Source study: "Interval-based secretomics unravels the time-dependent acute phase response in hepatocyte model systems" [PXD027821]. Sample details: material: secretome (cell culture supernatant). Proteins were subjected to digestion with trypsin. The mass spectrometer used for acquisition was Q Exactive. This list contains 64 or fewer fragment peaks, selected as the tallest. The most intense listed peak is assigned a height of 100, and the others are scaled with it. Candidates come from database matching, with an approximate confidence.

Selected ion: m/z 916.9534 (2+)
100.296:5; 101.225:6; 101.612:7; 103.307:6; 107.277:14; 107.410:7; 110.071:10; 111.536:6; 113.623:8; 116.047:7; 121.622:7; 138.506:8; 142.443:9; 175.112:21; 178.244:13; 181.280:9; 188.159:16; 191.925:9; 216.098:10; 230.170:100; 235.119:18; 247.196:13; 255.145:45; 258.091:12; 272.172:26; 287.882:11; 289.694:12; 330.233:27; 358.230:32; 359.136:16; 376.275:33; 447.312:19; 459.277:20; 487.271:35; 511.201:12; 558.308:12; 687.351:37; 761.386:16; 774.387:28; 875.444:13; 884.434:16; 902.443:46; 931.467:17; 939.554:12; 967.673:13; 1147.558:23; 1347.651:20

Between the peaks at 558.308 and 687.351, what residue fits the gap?
The gap is 129.043, which matches glutamate (E), residue mass 129.043.

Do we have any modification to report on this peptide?
Yes. Present: a TMT 6/10/11-plex tag on the N-terminus and carbamidomethylation on C8.

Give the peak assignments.
272.172: y(2) +PR
931.467: y(8)
358.230: b(1) +[TMT6plex]-Q
487.271: b(2) +E
558.308: b(3) +A
687.351: b(4) +E
774.387: b(5) +S
902.443: b(6) +Q
255.145: y(2)-NH3
884.434: b(6)-H2O
330.233: a(1)
459.277: a(2)
359.136: int. PC[Carbamidomethyl]T
230.170: whole tag

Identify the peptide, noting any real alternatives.
[TMT6plex]-QEAESQPC[Carbamidomethyl]TSTLPR
Match probability: 99%

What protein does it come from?
Protein lin-28 homolog B (LIN28B, Q6ZN17), residues 180 to 193.